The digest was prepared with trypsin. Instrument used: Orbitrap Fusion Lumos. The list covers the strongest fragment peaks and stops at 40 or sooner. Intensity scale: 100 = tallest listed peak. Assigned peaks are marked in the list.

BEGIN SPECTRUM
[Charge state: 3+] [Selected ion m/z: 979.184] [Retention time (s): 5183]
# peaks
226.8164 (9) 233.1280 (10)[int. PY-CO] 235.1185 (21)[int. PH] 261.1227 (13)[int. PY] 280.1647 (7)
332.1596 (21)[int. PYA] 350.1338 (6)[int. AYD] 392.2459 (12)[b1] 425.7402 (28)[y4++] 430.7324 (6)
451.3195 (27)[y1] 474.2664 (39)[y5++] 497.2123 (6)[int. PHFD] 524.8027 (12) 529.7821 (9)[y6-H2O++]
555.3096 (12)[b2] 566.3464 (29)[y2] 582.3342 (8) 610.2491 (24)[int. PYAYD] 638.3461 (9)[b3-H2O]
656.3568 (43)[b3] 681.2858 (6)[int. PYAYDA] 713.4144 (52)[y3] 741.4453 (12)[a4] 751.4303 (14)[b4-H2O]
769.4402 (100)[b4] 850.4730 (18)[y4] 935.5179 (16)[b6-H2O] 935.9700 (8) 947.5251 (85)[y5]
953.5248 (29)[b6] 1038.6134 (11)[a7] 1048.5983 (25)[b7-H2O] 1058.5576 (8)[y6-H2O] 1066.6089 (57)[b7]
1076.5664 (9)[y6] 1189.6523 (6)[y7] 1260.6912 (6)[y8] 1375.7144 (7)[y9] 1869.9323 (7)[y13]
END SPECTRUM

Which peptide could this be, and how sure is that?
[+304.2071]-SYTLPSLPYAYDALEPHFDK[+304.2071]
P(correct): 99%
Lower-ranked matches: n/a

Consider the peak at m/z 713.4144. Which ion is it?
For m/z 713.4144, the assignment is y3: the last 3 residues (FDK), charge 1+.

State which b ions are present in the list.
b1, b2, b3, b4, b6 and b7.